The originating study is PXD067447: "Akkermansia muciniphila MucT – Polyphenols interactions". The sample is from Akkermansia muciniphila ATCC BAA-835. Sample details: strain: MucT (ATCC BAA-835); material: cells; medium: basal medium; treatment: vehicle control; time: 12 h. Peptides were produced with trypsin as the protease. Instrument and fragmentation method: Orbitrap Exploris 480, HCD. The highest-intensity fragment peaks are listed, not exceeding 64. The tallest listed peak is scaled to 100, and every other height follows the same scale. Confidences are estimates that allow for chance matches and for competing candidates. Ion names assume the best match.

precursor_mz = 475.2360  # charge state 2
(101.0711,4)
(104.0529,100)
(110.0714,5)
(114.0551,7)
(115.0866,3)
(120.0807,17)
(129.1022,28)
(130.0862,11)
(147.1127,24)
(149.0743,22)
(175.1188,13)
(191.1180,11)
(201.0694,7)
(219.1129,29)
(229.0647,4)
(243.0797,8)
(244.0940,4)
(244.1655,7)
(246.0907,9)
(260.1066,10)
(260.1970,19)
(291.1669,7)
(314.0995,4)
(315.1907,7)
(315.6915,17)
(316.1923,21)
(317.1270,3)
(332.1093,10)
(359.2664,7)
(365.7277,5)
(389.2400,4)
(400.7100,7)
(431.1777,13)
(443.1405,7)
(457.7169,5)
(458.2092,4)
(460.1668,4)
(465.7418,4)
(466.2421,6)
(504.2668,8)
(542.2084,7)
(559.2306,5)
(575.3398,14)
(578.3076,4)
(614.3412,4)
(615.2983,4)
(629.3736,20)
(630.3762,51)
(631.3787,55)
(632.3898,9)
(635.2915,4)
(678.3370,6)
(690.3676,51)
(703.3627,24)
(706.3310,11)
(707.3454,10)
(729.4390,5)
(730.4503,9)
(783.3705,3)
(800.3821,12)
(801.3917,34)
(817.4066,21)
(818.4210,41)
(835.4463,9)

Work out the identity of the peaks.
101.07 [immonium Q], 104.05 [immonium M], 129.10 [y(1)-H2O], 130.09 [y(1)-NH3], 147.11 [y(1)], 243.08 [b(2)-NH3], 260.11 [b(2)], 260.20 [y(2)], 314.10 [int. DSE-H2O], 332.11 [int. DSE], 359.27 [y(3)], 400.71 [y(7)-H2O 2+], 431.18 [int. DSEV], 460.17 [int. QDSE], 575.34 [y(5)], 690.37 [y(6)], 801.39 [y(7)-NH3], 818.42 [y(7)]

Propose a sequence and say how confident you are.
{"MQDSEVIK": "99%"}
Likely interfering peptide: MNAQDELK/2 at m/z 474.73, with 246.09 [b(2)], 317.13 [b(3)], 389.24 [y(3)], 504.27 [y(4)], 703.36 [y(6)], 817.41 [y(7)]